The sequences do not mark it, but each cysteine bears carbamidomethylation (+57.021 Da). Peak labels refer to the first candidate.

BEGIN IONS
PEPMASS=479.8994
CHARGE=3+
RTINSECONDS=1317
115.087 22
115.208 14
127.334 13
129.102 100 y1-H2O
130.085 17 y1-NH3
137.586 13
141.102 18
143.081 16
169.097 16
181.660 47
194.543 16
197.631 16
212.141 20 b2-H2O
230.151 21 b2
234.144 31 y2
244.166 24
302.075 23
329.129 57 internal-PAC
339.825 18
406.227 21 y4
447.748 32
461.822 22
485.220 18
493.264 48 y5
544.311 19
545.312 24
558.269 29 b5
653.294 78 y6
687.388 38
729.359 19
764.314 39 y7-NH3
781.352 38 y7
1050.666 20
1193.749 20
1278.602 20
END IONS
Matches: {"TKPACVQCSATSK": 0.99}
PTMs: only the fixed ones | Formula: C57H100N18O21S2 | Backbone bonds with an ion: 7 of 12 | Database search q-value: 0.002 | Precursor neutral mass: 1436.676 Da

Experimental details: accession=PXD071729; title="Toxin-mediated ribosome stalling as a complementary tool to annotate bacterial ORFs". The analysed material came from Mycobacterium tuberculosis H37Rv. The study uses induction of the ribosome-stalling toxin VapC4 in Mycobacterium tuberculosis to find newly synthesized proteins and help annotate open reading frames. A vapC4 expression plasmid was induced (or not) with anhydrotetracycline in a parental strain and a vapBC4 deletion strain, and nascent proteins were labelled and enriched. The peptides result from digestion with trypsin. Which instrument? Orbitrap Eclipse.